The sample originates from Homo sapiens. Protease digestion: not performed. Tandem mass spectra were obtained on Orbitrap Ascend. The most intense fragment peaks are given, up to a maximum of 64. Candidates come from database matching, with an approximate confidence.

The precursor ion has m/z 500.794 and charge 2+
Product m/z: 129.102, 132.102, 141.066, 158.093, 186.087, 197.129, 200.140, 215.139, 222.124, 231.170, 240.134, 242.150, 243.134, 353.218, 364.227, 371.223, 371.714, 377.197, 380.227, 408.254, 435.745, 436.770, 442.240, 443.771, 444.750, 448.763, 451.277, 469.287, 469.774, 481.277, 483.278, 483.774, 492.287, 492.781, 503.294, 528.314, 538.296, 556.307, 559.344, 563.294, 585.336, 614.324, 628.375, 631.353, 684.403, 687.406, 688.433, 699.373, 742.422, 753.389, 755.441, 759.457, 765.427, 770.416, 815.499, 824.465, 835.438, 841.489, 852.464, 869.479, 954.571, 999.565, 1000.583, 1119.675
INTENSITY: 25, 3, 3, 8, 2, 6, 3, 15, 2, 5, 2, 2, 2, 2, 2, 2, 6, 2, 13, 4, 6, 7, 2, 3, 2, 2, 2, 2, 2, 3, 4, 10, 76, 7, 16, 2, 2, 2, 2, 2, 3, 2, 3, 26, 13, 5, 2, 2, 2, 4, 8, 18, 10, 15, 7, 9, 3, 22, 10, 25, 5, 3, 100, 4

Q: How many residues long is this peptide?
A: A total of 9 residues.

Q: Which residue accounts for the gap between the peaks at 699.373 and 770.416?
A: A gap of 71.043 fits alanine (A), residue mass 71.037.

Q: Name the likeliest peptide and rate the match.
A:
- NAKQKEAVL - 99%

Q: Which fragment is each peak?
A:
y1	132.102
a2	158.093
b2	186.087
y2	231.170
b7-NH3 2+	377.197
y7 2+	408.254
b4	442.240
y8 2+	443.771
y5	559.344
y6	687.406
b6	699.373
a7	742.422
b7-NH3	753.389
b7	770.416
y7	815.499
a8	841.489
b8-NH3	852.464
b8	869.479
precursor	1000.583

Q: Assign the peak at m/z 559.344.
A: m/z 559.344 is y5: the last 5 residues (KEAVL), charge 1+.

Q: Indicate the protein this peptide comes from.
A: Probable helicase with zinc finger domain (HELZ, P42694), residues 643 to 651.

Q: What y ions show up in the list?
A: y1, y2, y5, y6, y7 and y8.

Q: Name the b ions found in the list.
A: b2, b4, b6, b7 and b8.